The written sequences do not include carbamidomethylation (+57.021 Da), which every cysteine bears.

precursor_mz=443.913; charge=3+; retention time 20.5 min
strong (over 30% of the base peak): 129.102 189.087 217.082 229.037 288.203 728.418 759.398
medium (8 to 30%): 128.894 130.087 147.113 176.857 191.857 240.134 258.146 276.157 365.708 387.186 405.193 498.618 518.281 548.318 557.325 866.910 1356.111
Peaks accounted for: y1 +K = 147.113; y2 +E = 276.157; y3 +E = 405.193; y4 +L = 518.281; y6 +PL = 728.418; y9^2+ +EKK = 557.325; b2 +SE = 217.082; y1-18 = 129.102; y1-17 = 130.087; y2-18 = 258.146; y3-18 = 387.186; y9-18^2+ = 548.318; a2 = 189.087
Top candidate: SEEKKPLLEEK
Confidence: 99%
Could also be: nothing close
Molecular formula: C58H100N14O21; Matched intensity: 62%; Backbone bonds with an ion: 6 of 10; From protein: Protein piccolo (PCLO, Q9Y6V0); Protein positions: 1229-1239; Residues the ladder does not order: S1-E2, E3-K5, P6-L7

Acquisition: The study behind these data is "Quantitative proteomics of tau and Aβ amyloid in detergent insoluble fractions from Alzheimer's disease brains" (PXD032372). Taxon: Homo sapiens. Sample details: material: frontal cortex; clinical group: Alzheimer's disease. Protease used: trypsin. For these measurements the instrument was Orbitrap Eclipse and fragmentation was done by HCD.